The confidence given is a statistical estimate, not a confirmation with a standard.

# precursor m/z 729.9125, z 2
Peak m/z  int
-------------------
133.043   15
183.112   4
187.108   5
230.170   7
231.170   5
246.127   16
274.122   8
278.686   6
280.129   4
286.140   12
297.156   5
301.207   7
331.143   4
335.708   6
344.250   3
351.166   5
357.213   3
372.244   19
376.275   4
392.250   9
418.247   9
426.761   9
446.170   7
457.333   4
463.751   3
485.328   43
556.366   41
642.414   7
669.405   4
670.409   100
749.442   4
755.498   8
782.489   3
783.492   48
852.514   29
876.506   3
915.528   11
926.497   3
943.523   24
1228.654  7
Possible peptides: {"(tmt)-AALANLC(cam)IGDVI": "firm"}
Modifications: a TMT 6/10/11-plex tag on the N-terminus and carbamidomethylation on C7
Molecular formula: C61[13C]4H112N15[15N]O19S
Calculated monoisotopic mass: 1457.8115 Da
Bonds covered: 8 of 11
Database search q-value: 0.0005
Species: Homo sapiens
Cleavage: one end was not made by the enzyme
Residues whose order the peaks leave open: I8-D10, V11-I12
Labelled peaks: y2 at 231.170 | b1 at 301.207 | b2 at 372.244 | b3 at 485.328 | b4 at 556.366 | b5 at 670.409 | b6 at 783.492 | b7 at 943.523 | b10 at 1228.654 | b7-NH3 at 926.497 | a2 at 344.250 | a3 at 457.333 | a5 at 642.414 | a6 at 755.498 | a7 at 915.528 | int LC(cam)-CO at 246.127 | int LC(cam) at 274.122 | int IGD at 286.140 | int C(cam)IG at 331.143 | int C(cam)IGD at 446.170 | immonium C(cam) at 133.043 | intact tag at 230.170

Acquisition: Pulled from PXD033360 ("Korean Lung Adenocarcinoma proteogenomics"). This sample is of Homo sapiens origin. Recorded for this sample: material: lung tissue; clinical group: never-smoker lung adenocarcinoma without EGFR or ALK alteration; extract: tryptic peptides, high-pH reversed-phase fraction, global proteome; fraction: 9. Peptides were produced with trypsin as the protease. Instrument: Q Exactive (fragmentation by HCD).